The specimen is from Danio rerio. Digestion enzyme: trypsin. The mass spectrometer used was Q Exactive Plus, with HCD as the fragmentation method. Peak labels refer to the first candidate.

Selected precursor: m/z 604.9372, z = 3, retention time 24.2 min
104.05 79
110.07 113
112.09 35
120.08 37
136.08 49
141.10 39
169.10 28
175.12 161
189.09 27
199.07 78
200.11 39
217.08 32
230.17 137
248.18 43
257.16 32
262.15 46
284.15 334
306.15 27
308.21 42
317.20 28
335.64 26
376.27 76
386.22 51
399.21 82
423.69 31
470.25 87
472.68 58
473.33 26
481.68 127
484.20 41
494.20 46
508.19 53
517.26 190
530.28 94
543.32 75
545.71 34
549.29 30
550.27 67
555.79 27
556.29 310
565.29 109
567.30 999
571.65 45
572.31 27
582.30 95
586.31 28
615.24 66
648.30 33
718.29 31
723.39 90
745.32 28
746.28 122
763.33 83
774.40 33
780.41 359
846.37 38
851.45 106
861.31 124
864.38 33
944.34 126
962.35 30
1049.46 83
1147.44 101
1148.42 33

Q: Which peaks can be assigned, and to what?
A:
175.12: y1
262.15: y2
399.21: y3
200.11: y3(2+)
470.25: y4
567.30: y5
284.15: y5(2+)
723.39: y7
780.41: y8
851.45: y9
317.20: b1
484.20: b2
615.24: b3
746.28: b4
861.31: b5
962.35: b6
1147.44: b9
549.29: y5-H2O
550.27: y5-NH3
386.22: b2-H3PO4
517.26: b3-H3PO4
648.30: b4-H3PO4
763.33: b5-H3PO4
864.38: b6-H3PO4
944.34: b6-H2O
1049.46: b9-H3PO4
718.29: a4
141.10: internal PA-CO
169.10: internal PA
189.09: internal DT-CO
199.07: internal DT-H2O
217.08: internal DT
306.15: internal PAH
104.05: Imm-M
110.07: Imm-H
112.09: Imm-R-NH3
230.17: whole tag

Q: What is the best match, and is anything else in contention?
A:
#1 [+229.1629]-SS[+79.9663]MMDTAGGVPAHSR (90%)
#2 [+229.1629]-S[+79.9663]SMMDTAGGVPAHSR (10%)

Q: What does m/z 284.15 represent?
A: m/z: 284.15 | Ion: y5(2+) | Description: the last 5 residues (PAHSR), charge 2+

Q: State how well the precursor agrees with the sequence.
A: The theoretical value, m/z 604.9372, yields a relative error of 0.0 ppm.